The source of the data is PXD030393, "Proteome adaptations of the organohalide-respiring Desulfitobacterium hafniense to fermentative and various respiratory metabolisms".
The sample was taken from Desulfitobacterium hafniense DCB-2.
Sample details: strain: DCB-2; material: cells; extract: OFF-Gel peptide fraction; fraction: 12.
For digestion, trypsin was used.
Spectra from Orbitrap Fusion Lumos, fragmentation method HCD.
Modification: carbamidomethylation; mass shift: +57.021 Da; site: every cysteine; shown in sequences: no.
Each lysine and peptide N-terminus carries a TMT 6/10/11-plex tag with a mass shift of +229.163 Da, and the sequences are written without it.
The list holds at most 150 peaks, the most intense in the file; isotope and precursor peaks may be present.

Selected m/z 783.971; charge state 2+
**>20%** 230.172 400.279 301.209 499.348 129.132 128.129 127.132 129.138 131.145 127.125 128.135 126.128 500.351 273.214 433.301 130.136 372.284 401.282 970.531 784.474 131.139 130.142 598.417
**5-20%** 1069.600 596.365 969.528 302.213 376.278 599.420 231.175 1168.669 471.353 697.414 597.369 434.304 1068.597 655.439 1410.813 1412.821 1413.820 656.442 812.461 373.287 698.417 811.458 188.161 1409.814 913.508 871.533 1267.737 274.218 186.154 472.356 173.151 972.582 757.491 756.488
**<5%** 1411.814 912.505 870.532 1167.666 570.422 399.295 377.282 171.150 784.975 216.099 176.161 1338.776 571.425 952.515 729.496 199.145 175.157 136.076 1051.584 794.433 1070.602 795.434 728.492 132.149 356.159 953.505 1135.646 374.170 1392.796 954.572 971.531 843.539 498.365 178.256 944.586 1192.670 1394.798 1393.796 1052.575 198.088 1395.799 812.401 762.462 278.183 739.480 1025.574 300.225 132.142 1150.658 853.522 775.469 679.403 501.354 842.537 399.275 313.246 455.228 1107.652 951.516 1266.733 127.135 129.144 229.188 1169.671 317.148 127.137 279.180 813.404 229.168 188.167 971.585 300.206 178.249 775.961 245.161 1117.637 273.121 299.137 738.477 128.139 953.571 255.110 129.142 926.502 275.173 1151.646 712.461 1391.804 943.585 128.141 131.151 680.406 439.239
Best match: AVVVGTNTYGK
Reliability: 99%
Modifications: only the fixed ones; Theoretical neutral mass: 1565.9183 Da; Backbone bonds with an ion: 10 of 10; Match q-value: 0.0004; Taxon: Desulfitobacterium hafniense; Stretches of unproven order: none
Ion assignments:
| m/z | ion |
|---|---|
| 376.278 | y1 |
| 433.301 | y2 |
| 596.365 | y3 |
| 697.414 | y4 |
| 811.458 | y5 |
| 912.505 | y6 |
| 969.528 | y7 |
| 1068.597 | y8 |
| 1167.666 | y9 |
| 1266.733 | y10 |
| 301.209 | b1 |
| 400.279 | b2 |
| 499.348 | b3 |
| 598.417 | b4 |
| 655.439 | b5 |
| 756.488 | b6 |
| 870.532 | b7 |
| 971.585 | b8 |
| 679.403 | y4-H2O |
| 794.433 | y5-NH3 |
| 951.516 | y7-H2O |
| 738.477 | b6-H2O |
| 953.571 | b8-H2O |
| 273.214 | a1 |
| 372.284 | a2 |
| 471.353 | a3 |
| 570.422 | a4 |
| 728.492 | a6 |
| 842.537 | a7 |
| 943.585 | a8 |
| 171.150 | int(VV-CO) |
| 198.088 | int(TN-H2O) |
| 199.145 | int(VV) |
| 216.099 | int(TN) |
| 255.110 | int(GTN-H2O) |
| 273.121 | int(GTN) |
| 299.137 | int(TNT-H2O) |
| 317.148 | int(TNT) |
| 374.170 | int(GTNT) |
| 136.076 | immonium Y |
| 230.172 | tag ion |
| 126.128 | reporter ion |
| 127.125 | reporter ion |
| 127.132 | reporter ion |
| 127.135 | reporter ion |
| 127.137 | reporter ion |
| 128.129 | reporter ion |
| 128.135 | reporter ion |
| 128.139 | reporter ion |
| 128.141 | reporter ion |
| 129.132 | reporter ion |
| 129.138 | reporter ion |
| 129.142 | reporter ion |
| 129.144 | reporter ion |
| 130.136 | reporter ion |
| 130.142 | reporter ion |
| 131.139 | reporter ion |
| 131.145 | reporter ion |
| 131.151 | reporter ion |
| 132.142 | reporter ion isotope |
| 132.149 | reporter ion isotope |
| 231.175 | tag ion isotope |
| 274.218 | a1 isotope |
| 302.213 | b1 isotope |
| 373.287 | a2 isotope |
| 377.282 | y1 isotope |
| 401.282 | b2 isotope |
| 434.304 | y2 isotope |
| 472.356 | a3 isotope |
| 500.351 | b3 isotope |
| 501.354 | b3 2nd isotope |
| 571.425 | a4 isotope |
| 597.369 | y3 isotope |
| 599.420 | b4 isotope |
| 656.442 | b5 isotope |
| 680.406 | y4-H2O isotope |
| 698.417 | y4 isotope |
| 795.434 | y5-NH3 isotope |